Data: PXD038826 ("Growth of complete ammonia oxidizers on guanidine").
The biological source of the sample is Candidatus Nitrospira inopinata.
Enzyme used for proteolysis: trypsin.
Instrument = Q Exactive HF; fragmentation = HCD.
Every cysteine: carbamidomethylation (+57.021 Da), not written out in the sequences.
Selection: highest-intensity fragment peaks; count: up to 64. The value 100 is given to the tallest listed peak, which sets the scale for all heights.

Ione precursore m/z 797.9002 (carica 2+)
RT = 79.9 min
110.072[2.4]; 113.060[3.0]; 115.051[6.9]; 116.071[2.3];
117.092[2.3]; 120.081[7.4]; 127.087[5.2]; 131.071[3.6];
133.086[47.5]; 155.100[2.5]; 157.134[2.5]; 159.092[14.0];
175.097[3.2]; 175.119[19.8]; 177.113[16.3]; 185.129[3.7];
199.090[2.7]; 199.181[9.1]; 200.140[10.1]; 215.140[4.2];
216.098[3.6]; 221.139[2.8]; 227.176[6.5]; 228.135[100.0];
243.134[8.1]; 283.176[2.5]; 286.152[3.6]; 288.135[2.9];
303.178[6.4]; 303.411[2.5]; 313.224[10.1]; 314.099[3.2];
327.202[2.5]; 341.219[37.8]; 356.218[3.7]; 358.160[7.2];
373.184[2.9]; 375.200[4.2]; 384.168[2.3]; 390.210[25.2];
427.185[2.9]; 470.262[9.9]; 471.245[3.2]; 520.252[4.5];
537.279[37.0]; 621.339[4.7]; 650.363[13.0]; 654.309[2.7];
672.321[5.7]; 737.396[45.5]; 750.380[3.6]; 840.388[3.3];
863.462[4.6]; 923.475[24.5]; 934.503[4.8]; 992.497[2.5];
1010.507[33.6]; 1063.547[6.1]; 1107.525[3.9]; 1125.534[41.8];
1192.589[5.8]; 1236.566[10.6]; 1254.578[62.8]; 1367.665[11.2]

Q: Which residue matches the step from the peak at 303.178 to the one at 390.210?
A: Gap of 87.032 observed, consistent with residue mass 87.032 for serine (S).

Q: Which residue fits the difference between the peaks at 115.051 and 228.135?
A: The gap comes to 113.084. The residue that fits is leucine or isoleucine (L/I), residue mass 113.084.

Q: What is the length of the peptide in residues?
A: 13 amino acid residues.

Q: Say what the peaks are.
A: 175.12 is y1 +R; 303.18 is y2 +Q; 390.21 is y3 +S; 537.28 is y4 +F; 650.36 is y5 +I; 737.40 is y6 +S; 923.48 is y7 +W; 1010.51 is y8 +S; 1125.53 is y9 +D; 1254.58 is y10 +E; 1367.67 is y11 +I; 115.05 is b1 +(+43.01)-A; 228.14 is b2 +L; 341.22 is b3 +I; 470.26 is b4 +E; 672.32 is b6 +DS; 286.15 is y2-17; 373.18 is y3-17; 520.25 is y4-17; 992.50 is y8-18; 1107.53 is y9-18; 1236.57 is y10-18; 654.31 is b6-18; 840.39 is b7-18; 200.14 is a2; 313.22 is a3; 199.18 is internal LI-28; 215.14 is internal IE-28; 216.10 is internal SQ; 227.18 is internal LI; 243.13 is internal IE; 356.22 is internal LIE; 358.16 is internal IED; 471.25 is internal LIED; 120.08 is imm F; 159.09 is imm W

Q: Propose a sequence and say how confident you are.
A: (+43.01)-ALIEDSWSIFSQR (prob. 90%)

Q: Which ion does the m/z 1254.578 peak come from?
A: m/z 1254.578 represents y10, namely the last 10 residues (EDSWSIFSQR), charge 1+.

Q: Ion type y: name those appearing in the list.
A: y1, y2, y3, y4, y5, y6, y7, y8, y9, y10 and y11.

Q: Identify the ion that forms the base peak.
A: The peak at m/z 228.135 belongs to b2, i.e. the first 2 residues (AL), charge 1+.